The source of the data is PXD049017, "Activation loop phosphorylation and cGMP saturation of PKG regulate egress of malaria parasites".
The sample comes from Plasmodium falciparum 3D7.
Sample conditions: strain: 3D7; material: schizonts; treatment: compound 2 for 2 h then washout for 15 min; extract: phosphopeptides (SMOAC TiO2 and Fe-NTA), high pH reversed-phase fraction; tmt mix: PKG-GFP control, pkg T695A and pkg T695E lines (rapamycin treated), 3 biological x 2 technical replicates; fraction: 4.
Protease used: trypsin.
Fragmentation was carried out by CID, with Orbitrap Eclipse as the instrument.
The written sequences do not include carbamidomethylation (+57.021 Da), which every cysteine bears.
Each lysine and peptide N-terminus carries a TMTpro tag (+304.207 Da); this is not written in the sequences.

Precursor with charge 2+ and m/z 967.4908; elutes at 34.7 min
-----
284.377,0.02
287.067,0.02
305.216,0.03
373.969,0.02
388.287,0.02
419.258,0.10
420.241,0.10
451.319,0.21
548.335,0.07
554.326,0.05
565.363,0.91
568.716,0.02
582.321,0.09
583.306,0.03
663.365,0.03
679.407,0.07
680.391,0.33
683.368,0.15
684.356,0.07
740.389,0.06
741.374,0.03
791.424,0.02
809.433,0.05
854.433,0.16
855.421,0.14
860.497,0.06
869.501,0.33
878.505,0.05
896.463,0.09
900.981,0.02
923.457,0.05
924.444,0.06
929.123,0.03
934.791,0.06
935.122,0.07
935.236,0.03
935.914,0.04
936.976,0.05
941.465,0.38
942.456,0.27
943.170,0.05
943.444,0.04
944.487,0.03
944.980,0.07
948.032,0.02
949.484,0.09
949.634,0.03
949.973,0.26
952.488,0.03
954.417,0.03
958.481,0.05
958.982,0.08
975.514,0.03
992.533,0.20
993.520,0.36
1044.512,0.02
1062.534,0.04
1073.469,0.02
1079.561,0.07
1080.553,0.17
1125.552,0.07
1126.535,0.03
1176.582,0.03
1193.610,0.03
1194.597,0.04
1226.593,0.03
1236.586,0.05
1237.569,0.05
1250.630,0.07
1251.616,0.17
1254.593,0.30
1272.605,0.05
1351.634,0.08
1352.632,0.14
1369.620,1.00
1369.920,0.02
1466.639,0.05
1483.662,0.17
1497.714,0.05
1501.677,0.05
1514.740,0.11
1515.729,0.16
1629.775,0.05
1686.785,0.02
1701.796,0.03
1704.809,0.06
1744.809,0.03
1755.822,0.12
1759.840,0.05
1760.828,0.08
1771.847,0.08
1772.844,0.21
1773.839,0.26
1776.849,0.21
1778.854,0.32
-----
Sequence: NYTGNSPSEN[Deamidated]NK
Conf.: 0.99
Modifications: deamidation on N10; Intensity explained: 55%; Bond coverage: 11 of 11; Neutral mass: 1932.967 Da; Stretches of unproven order: none
Fragment matches:
y1: 451.32
y2: 565.36
y3: 680.39
y4: 809.43
y5: 896.46
y6: 993.52
y7: 1080.55
y8: 1194.60
y9: 1251.62
y11: 1515.73
b1: 419.26
b2: 582.32
b3: 683.37
b4: 740.39
b5: 854.43
b6: 941.47
b8: 1125.55
b9: 1254.59
b10: 1369.62
b11: 1483.66
y2-NH3: 548.34
y3-NH3: 663.37
y4-H2O: 791.42
y6-H2O: 975.51
y7-H2O: 1062.53
y8-H2O: 1176.58
y11-H2O: 1497.71
b6-H2O: 923.46
b6-NH3: 924.44
b9-H2O: 1236.59
b9-NH3: 1237.57
b11-NH3: 1466.64
a2: 554.33
a9: 1226.59
p-H2O++: 958.48
p-NH3++: 958.98
intact tag: 305.22